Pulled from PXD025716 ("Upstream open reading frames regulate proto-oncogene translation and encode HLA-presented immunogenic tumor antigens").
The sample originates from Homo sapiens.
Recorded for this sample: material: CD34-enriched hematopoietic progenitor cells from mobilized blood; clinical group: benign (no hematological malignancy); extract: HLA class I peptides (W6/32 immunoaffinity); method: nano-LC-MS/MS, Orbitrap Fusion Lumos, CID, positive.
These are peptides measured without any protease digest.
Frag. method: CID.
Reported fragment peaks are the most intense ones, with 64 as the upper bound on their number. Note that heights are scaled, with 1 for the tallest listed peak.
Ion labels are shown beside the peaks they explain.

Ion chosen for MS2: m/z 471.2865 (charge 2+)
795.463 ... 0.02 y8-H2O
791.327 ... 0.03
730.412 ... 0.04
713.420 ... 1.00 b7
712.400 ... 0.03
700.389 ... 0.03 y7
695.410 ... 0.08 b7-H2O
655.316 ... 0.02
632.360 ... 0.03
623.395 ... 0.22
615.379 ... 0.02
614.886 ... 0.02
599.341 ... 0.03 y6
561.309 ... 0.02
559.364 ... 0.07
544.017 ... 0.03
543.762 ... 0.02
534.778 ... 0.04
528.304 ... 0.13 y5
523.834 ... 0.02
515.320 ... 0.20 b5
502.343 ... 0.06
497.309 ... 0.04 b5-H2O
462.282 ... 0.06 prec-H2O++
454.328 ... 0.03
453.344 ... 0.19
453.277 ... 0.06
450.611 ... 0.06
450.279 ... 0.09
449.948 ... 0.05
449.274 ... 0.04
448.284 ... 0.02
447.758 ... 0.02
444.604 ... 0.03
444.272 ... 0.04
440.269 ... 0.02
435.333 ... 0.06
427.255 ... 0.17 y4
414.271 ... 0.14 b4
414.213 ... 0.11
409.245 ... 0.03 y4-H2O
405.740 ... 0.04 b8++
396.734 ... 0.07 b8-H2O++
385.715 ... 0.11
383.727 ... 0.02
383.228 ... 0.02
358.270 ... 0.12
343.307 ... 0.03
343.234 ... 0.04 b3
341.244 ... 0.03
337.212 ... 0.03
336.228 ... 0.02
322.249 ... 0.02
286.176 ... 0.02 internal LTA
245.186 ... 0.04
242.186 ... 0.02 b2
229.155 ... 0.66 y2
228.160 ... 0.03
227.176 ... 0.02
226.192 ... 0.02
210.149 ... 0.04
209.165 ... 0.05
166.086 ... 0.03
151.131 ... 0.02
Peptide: KLTATPTPL (high)
Explained intensity: 56%
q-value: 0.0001
From protein: Splicing factor 3B subunit 1 (SF3B1, O75533)
Protein positions: 430-438
Protein's organism: Homo sapiens